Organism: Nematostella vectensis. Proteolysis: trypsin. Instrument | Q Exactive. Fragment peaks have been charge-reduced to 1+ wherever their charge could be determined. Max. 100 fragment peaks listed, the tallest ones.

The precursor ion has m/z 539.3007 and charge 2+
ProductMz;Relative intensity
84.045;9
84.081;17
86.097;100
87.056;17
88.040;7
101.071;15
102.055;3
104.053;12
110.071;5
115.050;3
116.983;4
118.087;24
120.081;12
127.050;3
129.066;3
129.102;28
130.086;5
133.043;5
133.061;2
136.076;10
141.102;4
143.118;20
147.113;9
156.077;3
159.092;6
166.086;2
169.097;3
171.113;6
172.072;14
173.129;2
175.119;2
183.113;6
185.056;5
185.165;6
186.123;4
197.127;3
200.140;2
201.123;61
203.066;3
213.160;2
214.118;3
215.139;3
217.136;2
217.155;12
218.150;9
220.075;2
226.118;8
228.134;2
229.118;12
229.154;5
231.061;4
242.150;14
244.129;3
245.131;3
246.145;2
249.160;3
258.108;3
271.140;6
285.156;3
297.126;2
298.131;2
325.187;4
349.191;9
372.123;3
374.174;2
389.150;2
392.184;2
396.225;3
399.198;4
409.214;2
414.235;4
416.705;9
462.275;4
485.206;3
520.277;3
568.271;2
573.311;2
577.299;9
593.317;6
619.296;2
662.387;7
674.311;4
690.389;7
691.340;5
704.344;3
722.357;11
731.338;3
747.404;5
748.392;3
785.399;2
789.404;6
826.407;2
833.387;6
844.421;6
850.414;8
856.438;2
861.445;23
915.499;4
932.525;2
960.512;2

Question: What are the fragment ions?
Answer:
84.081 imm K-NH3
86.097 imm L/I
87.056 imm N
88.040 imm D
118.087 y1
136.076 imm Y
143.118 a2
171.113 b2
217.155 y2
271.140 int(GNV)
285.156 int(LGN)
392.184 int(DYL)
396.225 b4-H2O
414.235 b4
520.277 int(LKDY)
577.299 b5
662.387 a6
690.389 b6
747.404 b7
844.421 b8-NH3
861.445 b8
932.525 a9
960.512 b9

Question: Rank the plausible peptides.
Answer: GLKDYLGNVV
Reliability: near certain, 99%
Could also be: none in contention

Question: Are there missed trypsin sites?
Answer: The sequence shows 1: after K3.

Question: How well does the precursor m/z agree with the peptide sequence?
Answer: m/z calculated: 539.3006. Resulting error: +0.2 ppm.